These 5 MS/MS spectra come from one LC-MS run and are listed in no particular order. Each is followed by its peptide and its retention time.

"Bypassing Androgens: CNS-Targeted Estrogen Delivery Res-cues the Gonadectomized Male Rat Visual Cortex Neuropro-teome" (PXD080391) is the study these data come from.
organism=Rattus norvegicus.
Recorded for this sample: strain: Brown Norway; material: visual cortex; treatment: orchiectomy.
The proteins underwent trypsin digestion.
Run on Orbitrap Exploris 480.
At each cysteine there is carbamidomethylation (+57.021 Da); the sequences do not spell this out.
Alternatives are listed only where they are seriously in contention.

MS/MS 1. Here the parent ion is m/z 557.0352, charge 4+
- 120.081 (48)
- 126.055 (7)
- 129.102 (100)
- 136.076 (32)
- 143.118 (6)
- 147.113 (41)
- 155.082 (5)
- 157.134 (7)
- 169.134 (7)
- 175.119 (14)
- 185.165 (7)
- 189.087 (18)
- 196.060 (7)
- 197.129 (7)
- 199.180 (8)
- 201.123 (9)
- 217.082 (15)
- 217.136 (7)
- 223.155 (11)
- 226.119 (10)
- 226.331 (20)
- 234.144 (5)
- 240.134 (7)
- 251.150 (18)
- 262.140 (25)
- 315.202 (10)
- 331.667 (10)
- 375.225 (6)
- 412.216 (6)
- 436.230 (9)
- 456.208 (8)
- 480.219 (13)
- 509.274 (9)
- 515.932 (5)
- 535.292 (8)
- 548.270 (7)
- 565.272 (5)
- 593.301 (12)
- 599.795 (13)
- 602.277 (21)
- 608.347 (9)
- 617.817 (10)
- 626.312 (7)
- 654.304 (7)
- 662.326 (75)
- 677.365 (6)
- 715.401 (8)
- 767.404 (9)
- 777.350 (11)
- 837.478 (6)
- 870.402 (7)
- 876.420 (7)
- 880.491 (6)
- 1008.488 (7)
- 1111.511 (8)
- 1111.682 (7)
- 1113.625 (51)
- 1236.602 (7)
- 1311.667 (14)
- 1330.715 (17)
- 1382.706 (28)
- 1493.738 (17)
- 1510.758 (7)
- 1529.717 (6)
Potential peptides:
- SEKEQLQALNDRFAGYIDK | secure, 99%
Identified fragments: [(147.113, "y1 +K"), (262.140, "y2 +D"), (375.225, "y3 +I"), (599.795, "y10(2+)"), (1311.667, "y11 +L"), (1382.706, "y12 +A"), (1510.758, "y13 +Q"), (217.082, "b2 +SE"), (602.277, "b5 +KEQ"), (129.102, "y1-H2O"), (1493.738, "y13-NH3"), (456.208, "b4-H2O"), (189.087, "a2"), (120.081, "immonium F"), (136.076, "immonium Y")]
Recorded at 64.7 min

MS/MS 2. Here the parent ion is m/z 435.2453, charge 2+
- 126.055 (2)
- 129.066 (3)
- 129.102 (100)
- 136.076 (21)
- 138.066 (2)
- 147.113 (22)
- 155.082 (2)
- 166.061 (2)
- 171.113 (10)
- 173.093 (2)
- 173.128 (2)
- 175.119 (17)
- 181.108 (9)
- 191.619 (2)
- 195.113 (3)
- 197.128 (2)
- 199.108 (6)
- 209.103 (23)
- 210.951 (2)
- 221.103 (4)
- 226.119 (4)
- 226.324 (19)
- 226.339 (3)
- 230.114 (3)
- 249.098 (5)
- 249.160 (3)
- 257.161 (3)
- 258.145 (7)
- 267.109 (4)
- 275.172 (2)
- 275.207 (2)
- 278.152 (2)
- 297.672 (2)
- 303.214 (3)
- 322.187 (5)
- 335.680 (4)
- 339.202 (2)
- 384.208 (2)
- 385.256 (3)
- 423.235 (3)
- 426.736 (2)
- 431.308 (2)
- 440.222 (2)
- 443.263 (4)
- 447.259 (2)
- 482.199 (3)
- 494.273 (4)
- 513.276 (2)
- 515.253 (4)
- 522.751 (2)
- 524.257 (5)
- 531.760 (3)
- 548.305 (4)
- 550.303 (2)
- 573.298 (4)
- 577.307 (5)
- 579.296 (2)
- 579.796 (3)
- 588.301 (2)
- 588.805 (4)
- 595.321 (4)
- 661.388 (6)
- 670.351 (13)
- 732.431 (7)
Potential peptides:
- HALSSVQK | secure, 99%
Identified fragments: [(147.113, "y1 +K"), (275.172, "y2 +Q"), (548.305, "y5 +SSV"), (661.388, "y6 +L"), (732.431, "y7 +A"), (209.103, "b2 +HA"), (322.187, "b3 +L"), (595.321, "b6 +SSV"), (129.102, "y1-H2O"), (257.161, "y2-H2O"), (258.145, "y2-NH3"), (443.263, "y4-H2O"), (577.307, "b6-H2O"), (181.108, "a2"), (426.736, "parent-NH3(2+)")]
Recorded at 5.8 min

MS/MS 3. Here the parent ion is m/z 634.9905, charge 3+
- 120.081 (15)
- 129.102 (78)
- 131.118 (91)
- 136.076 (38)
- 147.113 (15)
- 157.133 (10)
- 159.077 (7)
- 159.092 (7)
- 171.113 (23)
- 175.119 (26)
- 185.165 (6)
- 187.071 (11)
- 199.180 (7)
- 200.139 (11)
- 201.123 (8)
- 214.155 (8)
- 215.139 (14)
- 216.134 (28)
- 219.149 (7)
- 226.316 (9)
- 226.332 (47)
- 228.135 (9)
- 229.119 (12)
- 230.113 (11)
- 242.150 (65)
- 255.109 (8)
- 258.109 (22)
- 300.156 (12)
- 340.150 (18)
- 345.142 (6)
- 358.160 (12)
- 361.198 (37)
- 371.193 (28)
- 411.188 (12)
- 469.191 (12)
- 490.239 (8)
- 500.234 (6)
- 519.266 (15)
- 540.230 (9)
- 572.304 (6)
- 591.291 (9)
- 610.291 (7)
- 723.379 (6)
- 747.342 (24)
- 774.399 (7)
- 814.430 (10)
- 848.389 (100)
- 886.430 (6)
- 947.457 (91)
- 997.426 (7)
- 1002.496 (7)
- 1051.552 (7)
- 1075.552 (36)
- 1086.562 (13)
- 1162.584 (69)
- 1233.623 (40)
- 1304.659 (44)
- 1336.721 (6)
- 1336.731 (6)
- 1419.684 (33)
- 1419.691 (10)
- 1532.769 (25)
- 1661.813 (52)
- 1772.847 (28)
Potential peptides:
- LQELDAASKVTEQEWR | secure, 99%
Identified fragments: [(175.119, "y1 +R"), (361.198, "y2 +W"), (490.239, "y3 +E"), (747.342, "y5 +EQ"), (848.389, "y6 +T"), (947.457, "y7 +V"), (1075.552, "y8 +K"), (1162.584, "y9 +S"), (1233.623, "y10 +A"), (1304.659, "y11 +A"), (1419.684, "y12 +D"), (1532.769, "y13 +L"), (1661.813, "y14 +E"), (242.150, "b2 +LQ"), (371.193, "b3 +E"), (1772.847, "y15-NH3"), (886.430, "y15-H2O(2+)"), (214.155, "a2"), (159.077, "int. AS"), (187.071, "int. DA"), (201.123, "int. VT"), (216.134, "int. SK"), (229.119, "int. LD"), (230.113, "int. AAS"), (258.109, "int. QE"), (300.156, "int. LDA"), (340.150, "int. ELD-H2O"), (345.142, "int. DAAS"), (358.160, "int. ELD"), (159.092, "immonium W")]
Recorded at 59.1 min

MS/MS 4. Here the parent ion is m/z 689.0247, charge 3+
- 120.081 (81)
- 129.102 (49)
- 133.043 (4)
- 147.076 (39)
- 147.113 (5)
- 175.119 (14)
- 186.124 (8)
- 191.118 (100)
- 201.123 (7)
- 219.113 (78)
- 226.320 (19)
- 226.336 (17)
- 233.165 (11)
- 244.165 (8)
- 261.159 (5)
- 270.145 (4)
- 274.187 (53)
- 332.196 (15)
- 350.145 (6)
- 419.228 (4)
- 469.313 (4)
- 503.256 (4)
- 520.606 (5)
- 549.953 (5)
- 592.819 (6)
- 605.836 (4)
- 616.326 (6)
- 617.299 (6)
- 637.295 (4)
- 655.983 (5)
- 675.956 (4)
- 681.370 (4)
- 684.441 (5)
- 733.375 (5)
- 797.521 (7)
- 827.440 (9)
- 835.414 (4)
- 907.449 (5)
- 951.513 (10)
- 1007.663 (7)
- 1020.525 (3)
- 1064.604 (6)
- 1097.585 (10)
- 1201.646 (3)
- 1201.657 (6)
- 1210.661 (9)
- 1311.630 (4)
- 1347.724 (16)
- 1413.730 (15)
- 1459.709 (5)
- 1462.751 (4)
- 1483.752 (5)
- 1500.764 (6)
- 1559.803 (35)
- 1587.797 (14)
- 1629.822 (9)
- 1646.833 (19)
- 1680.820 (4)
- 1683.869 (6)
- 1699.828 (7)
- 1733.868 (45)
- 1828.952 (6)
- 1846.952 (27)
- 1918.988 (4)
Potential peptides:
- AFLSSPDHLNRPINGNGKQ | secure, 99%
Identified fragments: [(147.076, "y1 +Q"), (503.256, "y5"), (617.299, "y6 +N"), (827.440, "y8 +PI"), (1097.585, "y10 +NR"), (1210.661, "y11 +L"), (605.836, "y11(2+)"), (1347.724, "y12 +H"), (1462.751, "y13 +D"), (1559.803, "y14 +P"), (1646.833, "y15 +S"), (1846.952, "y17 +LS"), (616.326, "y17(3+)"), (219.113, "b2 +AF"), (332.196, "b3 +L"), (419.228, "b4 +S"), (1733.868, "b16"), (1918.988, "b18 +GK"), (1629.822, "y15-NH3"), (1828.952, "y17-H2O"), (191.118, "a2"), (186.124, "int. GK"), (201.123, "int. LS"), (233.165, "int. FL-CO"), (261.159, "int. FL"), (350.145, "int. PDH"), (733.375, "int. PDHLNR"), (120.081, "immonium F")]
Likely co-fragmented peptide: IKELTNICSPIISKPKPK, charge 3, m/z 689.41; its peaks: y1 147.113, y2 244.165, y4 469.313, y6 684.441, y7 797.521, y9 1007.663
Recorded at 41.0 min

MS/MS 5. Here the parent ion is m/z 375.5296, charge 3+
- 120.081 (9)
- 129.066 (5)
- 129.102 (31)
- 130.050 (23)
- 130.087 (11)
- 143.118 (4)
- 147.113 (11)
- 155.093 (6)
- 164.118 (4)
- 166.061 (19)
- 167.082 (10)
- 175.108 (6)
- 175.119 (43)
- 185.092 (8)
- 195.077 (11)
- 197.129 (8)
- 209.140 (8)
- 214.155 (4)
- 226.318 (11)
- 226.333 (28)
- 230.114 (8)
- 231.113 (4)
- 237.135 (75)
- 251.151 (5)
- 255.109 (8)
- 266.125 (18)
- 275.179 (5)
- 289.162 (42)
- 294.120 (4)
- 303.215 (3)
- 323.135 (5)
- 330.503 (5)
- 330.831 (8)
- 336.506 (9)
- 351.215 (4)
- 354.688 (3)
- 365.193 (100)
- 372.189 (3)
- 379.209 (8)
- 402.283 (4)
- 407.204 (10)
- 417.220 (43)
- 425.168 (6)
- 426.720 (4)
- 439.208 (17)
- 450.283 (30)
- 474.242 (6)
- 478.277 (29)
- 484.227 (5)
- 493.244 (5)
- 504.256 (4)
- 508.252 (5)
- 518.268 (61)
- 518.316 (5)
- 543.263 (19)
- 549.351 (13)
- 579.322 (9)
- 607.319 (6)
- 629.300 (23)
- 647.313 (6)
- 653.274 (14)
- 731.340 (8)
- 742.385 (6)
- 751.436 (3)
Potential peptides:
- VHQLETQNR | probable, 90%
Identified fragments: [(175.119, "y1 +R"), (289.162, "y2 +N"), (417.220, "y3 +Q"), (518.268, "y4 +T"), (647.313, "y5 +E"), (237.135, "b2 +VH"), (365.193, "b3 +Q"), (478.277, "b4 +L"), (607.319, "b5 +E"), (354.688, "b6(2+) +T"), (629.300, "y5-H2O"), (742.385, "y6-H2O"), (372.189, "y6-NH3(2+)"), (504.256, "y8-H2O(2+)"), (209.140, "a2"), (450.283, "a4"), (579.322, "a5"), (230.114, "int. TQ"), (266.125, "int. HQ"), (379.209, "int. HQL"), (508.252, "int. HQLE")]
Recorded at 13.4 min